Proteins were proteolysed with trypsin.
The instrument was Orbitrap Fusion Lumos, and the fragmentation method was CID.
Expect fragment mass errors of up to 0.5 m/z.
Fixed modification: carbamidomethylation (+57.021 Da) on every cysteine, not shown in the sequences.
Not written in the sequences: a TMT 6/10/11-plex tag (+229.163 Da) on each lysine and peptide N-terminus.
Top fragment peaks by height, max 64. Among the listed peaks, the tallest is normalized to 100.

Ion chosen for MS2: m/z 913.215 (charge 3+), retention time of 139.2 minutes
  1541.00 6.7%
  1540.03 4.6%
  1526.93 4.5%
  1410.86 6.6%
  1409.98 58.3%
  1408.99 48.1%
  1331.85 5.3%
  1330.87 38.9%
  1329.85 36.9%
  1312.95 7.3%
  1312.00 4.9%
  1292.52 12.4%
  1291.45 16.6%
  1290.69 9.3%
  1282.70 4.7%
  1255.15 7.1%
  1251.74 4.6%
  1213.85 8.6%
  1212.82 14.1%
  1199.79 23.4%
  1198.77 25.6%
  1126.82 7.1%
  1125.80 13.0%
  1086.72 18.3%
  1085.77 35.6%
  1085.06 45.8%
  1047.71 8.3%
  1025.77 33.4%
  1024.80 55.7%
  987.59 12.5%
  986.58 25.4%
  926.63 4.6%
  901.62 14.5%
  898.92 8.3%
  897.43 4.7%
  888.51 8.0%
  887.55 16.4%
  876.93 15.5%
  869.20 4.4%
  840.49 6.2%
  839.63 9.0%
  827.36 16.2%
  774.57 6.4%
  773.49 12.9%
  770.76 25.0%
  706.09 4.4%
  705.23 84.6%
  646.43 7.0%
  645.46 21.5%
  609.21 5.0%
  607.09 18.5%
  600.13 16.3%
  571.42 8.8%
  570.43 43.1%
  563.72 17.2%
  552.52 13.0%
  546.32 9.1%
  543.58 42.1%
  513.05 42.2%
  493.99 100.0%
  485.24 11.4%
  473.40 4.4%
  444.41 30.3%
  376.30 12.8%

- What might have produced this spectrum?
  1. SQTVQNVVLMPVSTPKPPK (very high, 99%)

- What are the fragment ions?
  y1+ = 376.30 | b6++ = 444.41 | y2+ = 473.40 | b7++ = 493.99 | y5++ = 513.05 | b8++ = 543.58 | b3+ = 546.32 | y3-H2O+ = 552.52 | y6++ = 563.72 | y3+ = 570.43 | y3+ M+1 = 571.42 | b9++ = 600.13 | y7++ = 607.09 | b4+ = 645.46 | b4+ M+1 = 646.43 | y9++ = 705.23 | y10++ = 770.76 | b5+ = 773.49 | b5+ M+1 = 774.57 | y11++ = 827.36 | y12++ = 876.93 | b6+ = 887.55 | b6+ M+1 = 888.51 | b7+ = 986.58 | b7+ M+1 = 987.59 | y5+ = 1024.80 | y5+ M+1 = 1025.77 | b16++ = 1085.06 | b8+ = 1085.77 | b8+ M+1 = 1086.72 | y6+ = 1125.80 | y6+ M+1 = 1126.82 | b9+ = 1198.77 | b9+ M+1 = 1199.79 | y7+ = 1212.82 | y7+ M+1 = 1213.85 | y8+ = 1312.00 | b10+ = 1329.85 | y9+ = 1408.99 | y10+ = 1540.03

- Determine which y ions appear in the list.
  y1, y2, y3, y5, y6, y7, y8, y9, y10, y11 and y12.